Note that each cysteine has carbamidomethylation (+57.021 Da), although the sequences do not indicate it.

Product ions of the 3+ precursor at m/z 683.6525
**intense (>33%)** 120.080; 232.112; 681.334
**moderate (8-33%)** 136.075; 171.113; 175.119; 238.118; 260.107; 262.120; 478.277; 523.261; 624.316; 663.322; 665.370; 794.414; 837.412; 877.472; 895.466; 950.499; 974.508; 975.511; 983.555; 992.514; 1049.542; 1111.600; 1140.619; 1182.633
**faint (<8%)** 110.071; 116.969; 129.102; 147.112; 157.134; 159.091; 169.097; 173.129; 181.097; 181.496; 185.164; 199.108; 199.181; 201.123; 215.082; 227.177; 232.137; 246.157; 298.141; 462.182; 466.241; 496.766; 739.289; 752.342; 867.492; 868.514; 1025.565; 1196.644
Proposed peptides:
1) CVMSNFNFGPTLGTGSFGR	99%
Modified residues: only the fixed ones
Molecular formula: C89H133N25O27S2
Monoisotopic mass: 2047.9244 Da
Precursor error: +5.5 ppm
Explained intensity: 64%
Bond coverage: 12 of 18
Protein match: AGC kinase (TGME49_226030, A0A125YVN4)
Stretches of unproven order: C1-V2, M3-F6, N7-F8, S16-F17
What each peak is: 681.334: y7, 120.080: imm(F), 232.112: a2, 992.514: y10, 1049.542: y11, 794.414: y8, 260.107: b2, 624.316: y6, 895.466: y9, 523.261: y5, 175.119: y1, 663.322: y7-H2O, 171.113: int LG, 262.120: int NF, 975.511: y10-H2O isotope, 974.508: y10-H2O, 496.766: y10++, 739.289: b6, 466.241: y4, 232.137: y2, 199.108: int PT, 181.097: int PT-H2O

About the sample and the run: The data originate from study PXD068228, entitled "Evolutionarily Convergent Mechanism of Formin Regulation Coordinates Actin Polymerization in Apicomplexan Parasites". The specimen is from Toxoplasma gondii ME49. The sample: strain: ME49; extract: in-gel tryptic digest. The sample was digested using trypsin. The instrument in this experiment was Orbitrap Eclipse.